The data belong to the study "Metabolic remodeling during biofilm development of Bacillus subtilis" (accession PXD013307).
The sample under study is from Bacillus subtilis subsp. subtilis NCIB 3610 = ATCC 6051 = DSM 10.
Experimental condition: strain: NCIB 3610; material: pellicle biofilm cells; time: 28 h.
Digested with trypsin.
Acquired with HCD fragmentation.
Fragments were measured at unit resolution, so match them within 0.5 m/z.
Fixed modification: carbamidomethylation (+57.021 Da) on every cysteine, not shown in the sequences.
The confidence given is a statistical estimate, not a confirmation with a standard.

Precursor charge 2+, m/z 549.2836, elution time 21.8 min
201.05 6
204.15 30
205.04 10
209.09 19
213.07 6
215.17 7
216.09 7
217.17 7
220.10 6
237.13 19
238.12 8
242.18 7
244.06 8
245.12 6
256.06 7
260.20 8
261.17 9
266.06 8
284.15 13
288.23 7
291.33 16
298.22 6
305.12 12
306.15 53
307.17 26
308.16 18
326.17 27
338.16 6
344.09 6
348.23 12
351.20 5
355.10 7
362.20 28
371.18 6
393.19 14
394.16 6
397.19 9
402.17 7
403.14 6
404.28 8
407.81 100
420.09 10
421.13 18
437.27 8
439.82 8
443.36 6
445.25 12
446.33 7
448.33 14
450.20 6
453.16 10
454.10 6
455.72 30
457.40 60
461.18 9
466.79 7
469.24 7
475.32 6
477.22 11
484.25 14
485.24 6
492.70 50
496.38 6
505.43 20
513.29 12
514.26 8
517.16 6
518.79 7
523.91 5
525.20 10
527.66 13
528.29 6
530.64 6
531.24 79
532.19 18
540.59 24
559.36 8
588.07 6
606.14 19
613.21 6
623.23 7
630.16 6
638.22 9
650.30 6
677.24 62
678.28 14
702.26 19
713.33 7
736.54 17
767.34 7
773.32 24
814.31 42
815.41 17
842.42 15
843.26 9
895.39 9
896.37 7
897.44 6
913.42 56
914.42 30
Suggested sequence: IAVHAEDASGK [0.99]
Modifications: none; Chemical formula: C46H76N14O17; Theoretical neutral mass: 1096.5513 Da; Error: +1.2 ppm; Matched intensity: 42%; Bond coverage: 9 of 10; Precursor neutral mass: 1096.553 Da; Specificity: one end was not made by the enzyme; Residues the ladder does not order: G10-K11
Fragment assignments:
y2 204.15
b3 284.15
y3 291.33
y4 362.20
a4 393.19
y8++ 407.81
b4 421.13
y9++ 457.40
y5 477.22
y10++ 492.70
parent-H2O++ 540.59
y6 606.14
y7 677.24
y7 isotope 678.28
b7 736.54
y8 814.31
y8 isotope 815.41
y9-H2O 895.39
y9 913.42
y9 isotope 914.42